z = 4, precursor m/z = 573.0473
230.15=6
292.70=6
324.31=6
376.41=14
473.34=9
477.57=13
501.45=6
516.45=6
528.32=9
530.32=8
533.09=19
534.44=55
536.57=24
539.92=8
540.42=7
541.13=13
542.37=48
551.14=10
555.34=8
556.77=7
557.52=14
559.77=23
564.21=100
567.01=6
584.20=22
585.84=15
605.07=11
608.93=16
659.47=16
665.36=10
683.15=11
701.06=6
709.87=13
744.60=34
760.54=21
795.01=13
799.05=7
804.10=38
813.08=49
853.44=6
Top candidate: [+229.1629]-EPQVSTTTHYNHMGTK[+229.1629], probability 99%
Calculated mass: 2288.1625 Da; Explained intensity: 59%; Cleavages seen: 12 of 15; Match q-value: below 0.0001; Observed mass: 2288.160 Da
Assignments:
- y1, 376.41
- y2, 477.57
- y3, 534.44
- y4, 665.36
- y7++, 540.42
- y8++, 608.93
- y9++, 659.47
- y10++, 709.87
- y11++, 760.54
- y12++, 804.10
- b3, 584.20
- b3++, 292.70
- b11++, 744.60
- b12++, 813.08
- b12+++, 542.37
- y3-H2O, 516.45
- y10-H2O++, 701.06
- y12-H2O++, 795.01
- b8-H2O++, 528.32
- y12+++ or b12-H2O+++, 536.57

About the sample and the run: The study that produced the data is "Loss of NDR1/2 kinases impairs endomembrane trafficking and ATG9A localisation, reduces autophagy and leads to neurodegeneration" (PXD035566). The sample was sourced from Mus musculus. Recorded for this sample: strain: C57BL/6J background; material: hippocampus; time: postnatal day 20; extract: total proteome (phospho-enrichment flow-through), high-pH reversed-phase fraction; tmt mix: 5 control and 5 Ndr1/2 double knockout hippocampi; fraction: high-pH fraction 4. The digesting enzyme was trypsin. Which instrument and fragmentation? Orbitrap Eclipse and CID. Fragments were measured at unit resolution, so match them within 0.5 m/z.